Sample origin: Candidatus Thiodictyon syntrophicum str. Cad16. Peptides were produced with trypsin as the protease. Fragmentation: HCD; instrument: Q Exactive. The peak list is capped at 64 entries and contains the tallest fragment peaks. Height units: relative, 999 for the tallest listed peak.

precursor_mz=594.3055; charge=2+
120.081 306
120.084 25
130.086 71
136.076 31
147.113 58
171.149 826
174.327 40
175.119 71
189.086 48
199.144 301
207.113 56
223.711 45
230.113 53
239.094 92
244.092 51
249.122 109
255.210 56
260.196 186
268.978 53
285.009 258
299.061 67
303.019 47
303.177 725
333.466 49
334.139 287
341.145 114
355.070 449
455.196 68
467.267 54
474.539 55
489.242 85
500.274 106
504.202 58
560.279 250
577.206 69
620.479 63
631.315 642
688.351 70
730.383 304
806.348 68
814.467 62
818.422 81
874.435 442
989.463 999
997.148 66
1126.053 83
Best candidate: VVDGSVAAADQR
Match confidence: 0.99
Other possibilities: none found
Chemical formula: C48H82N16O19; Monoisotopic mass: 1186.5942 Da; Error: +1.9 ppm; Bonds covered: 8 of 11; Protein: GAF domain-containing protein (THSYN_26680, A0A2K8UF53); Taxon: Candidatus Thiodictyon
Peak identities:
171.149,a2
175.119,y1
199.144,b2
244.092,internal DQ
303.177,y2
489.242,y4
560.279,y5
631.315,y6
730.383,y7
874.435,y9
989.463,y10